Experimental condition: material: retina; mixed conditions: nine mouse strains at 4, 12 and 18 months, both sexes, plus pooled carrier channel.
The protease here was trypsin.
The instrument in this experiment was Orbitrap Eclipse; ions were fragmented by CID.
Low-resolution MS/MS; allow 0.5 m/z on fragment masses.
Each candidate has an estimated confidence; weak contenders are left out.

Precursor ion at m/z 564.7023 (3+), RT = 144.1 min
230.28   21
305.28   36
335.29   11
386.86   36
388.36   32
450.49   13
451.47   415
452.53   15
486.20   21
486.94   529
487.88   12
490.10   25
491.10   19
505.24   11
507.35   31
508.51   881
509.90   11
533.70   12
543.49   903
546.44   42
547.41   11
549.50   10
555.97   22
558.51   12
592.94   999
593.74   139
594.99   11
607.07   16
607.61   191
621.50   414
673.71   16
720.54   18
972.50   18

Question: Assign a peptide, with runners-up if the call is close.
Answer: (+304.21)-ALAIVEALVGK(+304.21)
Confidence: very strong
Runners-up: none

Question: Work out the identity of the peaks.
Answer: b9^2 (592.94), b8^2 (543.49), y2 (508.51), b7^2 (486.94), y1 (451.47), b10^2 (621.50), y3 (607.61), b5^2 (386.86), y1 13C (452.53)